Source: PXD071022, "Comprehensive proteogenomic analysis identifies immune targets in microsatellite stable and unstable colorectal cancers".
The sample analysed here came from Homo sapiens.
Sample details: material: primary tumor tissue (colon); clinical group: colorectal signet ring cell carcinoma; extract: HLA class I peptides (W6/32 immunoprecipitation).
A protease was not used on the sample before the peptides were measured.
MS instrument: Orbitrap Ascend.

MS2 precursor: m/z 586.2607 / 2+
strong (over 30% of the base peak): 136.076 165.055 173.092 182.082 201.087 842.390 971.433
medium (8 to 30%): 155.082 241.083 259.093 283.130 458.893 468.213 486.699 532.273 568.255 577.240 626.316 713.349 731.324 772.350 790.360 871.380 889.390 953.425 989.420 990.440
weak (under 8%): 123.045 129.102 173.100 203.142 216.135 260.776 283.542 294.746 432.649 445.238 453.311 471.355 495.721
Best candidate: AEEESKGSATY
Estimated probability: 0.99
Chemical formula: C48H74N12O22
Matched intensity: 70%
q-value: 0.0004
Protein match: Cytoplasmic 60S subunit biogenesis factor ZNF622 (ZNF622, Q969S3)
Protein's organism: Homo sapiens
Order taken from the database: A1-E2, K6-G7, S8-A9
Fragment matches: y9+ at 971.43, y1+ at 182.08, a2+ at 173.09, b2+ at 201.09, y8+ at 842.39, Imm-Y at 136.08, y7+ at 713.35, y2+ at 283.13, b9+ at 889.39, b10+ at 990.44, b9-H2O+ at 871.38, y6+ at 626.32, y9-H2O+ at 953.43, int EE-H2O at 241.08, b7+ at 731.32, int EE at 259.09, int SK at 216.14, b10++ at 495.72